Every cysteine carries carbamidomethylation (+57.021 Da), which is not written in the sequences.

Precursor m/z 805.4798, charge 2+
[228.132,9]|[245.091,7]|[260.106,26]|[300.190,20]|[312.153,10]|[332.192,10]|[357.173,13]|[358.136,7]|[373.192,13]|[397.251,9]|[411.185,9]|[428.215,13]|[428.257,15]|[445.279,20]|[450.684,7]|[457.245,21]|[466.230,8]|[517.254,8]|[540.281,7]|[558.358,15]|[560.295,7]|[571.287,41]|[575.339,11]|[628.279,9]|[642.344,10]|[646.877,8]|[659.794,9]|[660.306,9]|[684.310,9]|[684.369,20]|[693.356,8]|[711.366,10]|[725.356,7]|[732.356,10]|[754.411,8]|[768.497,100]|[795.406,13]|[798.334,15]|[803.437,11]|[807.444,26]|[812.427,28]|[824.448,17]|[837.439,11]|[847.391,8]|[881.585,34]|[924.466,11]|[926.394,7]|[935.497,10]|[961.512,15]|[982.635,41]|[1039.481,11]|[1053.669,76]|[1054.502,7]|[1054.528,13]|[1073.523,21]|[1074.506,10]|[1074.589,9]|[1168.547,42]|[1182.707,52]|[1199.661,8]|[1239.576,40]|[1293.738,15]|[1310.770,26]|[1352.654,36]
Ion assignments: y3 332.192, y4 445.279, y5 558.358, y7 768.497, y8 881.585, y9 982.635, y10 1053.669, y11 1182.707, y12 1310.770, b3 300.190, b4 428.257, y12-NH3 1293.738, y12-H2O++ 646.877, b7-H2O 711.366, b8-H2O 824.448, int VQEA 428.215
Proposed peptide: TVVQEATLPLILQGK
Match confidence: about even, 50%
Competing matches: TVVQEATLPIILQGK [about even, 50%]
The sequence fits with Ile and with Leu.
Observed mass: 1608.945 Da

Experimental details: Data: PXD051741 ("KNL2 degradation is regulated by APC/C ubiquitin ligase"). Taxon: Arabidopsis thaliana. The proteins underwent trypsin digestion. Acquisition was done on maXis.